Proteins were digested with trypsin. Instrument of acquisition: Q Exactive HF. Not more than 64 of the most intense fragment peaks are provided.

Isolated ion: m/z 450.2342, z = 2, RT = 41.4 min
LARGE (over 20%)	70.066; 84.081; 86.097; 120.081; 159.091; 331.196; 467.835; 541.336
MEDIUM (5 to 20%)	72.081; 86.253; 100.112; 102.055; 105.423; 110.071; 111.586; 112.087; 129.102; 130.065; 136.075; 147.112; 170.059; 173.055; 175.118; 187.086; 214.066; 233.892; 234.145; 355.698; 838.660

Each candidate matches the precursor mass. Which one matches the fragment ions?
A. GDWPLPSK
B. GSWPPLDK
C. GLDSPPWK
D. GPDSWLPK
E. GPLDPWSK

A.

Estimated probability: 99%
Marked peaks: 147.112 (y1), 234.145 (y2), 331.196 (y3), 541.336 (y5), 173.055 (b2), 129.102 (y1-H2O), 355.698 (y6-NH3++), 70.066 (imm. P), 84.081 (imm. K-NH3), 86.097 (imm. L/I), 159.091 (imm. W)